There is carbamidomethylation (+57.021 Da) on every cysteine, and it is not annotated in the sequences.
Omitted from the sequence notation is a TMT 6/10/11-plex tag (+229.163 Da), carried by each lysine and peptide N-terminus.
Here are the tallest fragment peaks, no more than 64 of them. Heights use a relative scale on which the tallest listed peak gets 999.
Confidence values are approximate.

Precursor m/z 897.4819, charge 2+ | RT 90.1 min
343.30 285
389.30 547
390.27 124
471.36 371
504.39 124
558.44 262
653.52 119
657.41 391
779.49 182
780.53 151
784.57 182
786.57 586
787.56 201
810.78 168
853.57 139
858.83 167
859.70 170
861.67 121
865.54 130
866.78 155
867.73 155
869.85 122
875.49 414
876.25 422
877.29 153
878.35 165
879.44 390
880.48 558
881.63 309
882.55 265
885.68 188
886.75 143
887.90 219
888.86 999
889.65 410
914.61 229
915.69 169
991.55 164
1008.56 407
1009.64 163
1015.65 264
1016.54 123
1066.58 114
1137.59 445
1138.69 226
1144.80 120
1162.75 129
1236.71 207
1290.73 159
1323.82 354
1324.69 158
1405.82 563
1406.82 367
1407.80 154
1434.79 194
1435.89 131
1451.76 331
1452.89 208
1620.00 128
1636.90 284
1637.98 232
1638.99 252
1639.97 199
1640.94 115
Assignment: LQSVEQTFQDLTR
Confidence in the match: 99%
Modifications: only the fixed ones
Molecular formula: C75[13C]4H129N20[15N]O26
Mass error: -1.7 ppm
Intensity explained: 61%
Cleavages seen: 11 of 12
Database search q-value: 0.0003
From protein: Peptide chain release factor 1 (prfA, Q31L36)
Residues: 10-22
Labelled peaks:
343.30 285 b1
389.30 547 y3
390.27 124 unassigned
471.36 371 b2
504.39 124 y4
558.44 262 b3
653.52 119 y11-H2O(2+)
657.41 391 b4
779.49 182 y6
780.53 151 unassigned
784.57 182 unassigned
786.57 586 b5
787.56 201 b5 13C
810.78 168 unassigned
853.57 139 unassigned
858.83 167 unassigned
859.70 170 unassigned
861.67 121 unassigned
865.54 130 unassigned
866.78 155 unassigned
867.73 155 unassigned
869.85 122 unassigned
875.49 414 unassigned
876.25 422 unassigned
877.29 153 unassigned
878.35 165 unassigned
879.44 390 unassigned
880.48 558 y7
881.63 309 y7 13C
882.55 265 unassigned
885.68 188 unassigned
886.75 143 unassigned
887.90 219 unassigned
888.86 999 parent-H2O(2+)
889.65 410 unassigned
914.61 229 b6
915.69 169 b6 13C
991.55 164 y8-NH3
1008.56 407 y8
1009.64 163 y8 13C
1015.65 264 b7
1016.54 123 b7 13C
1066.58 114 unassigned
1137.59 445 y9
1138.69 226 y9 13C
1144.80 120 unassigned
1162.75 129 b8
1236.71 207 y10
1290.73 159 b9
1323.82 354 y11
1324.69 158 y11 13C
1405.82 563 b10
1406.82 367 b10 13C
1407.80 154 unassigned
1434.79 194 unassigned
1435.89 131 unassigned
1451.76 331 y12
1452.89 208 y12 13C
1620.00 128 b12
1636.90 284 unassigned
1637.98 232 unassigned
1638.99 252 unassigned
1639.97 199 unassigned
1640.94 115 unassigned

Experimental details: Sample organism: Synechococcus elongatus PCC 7942 = FACHB-805. Sample details: strain: PCC 7942; time: dawn; extract: insoluble pellet fraction. Protein digestion was performed with trypsin. MS/MS on Orbitrap Fusion Lumos, fragmentation by CID. Fragments were measured at unit resolution, so match them within 0.5 m/z.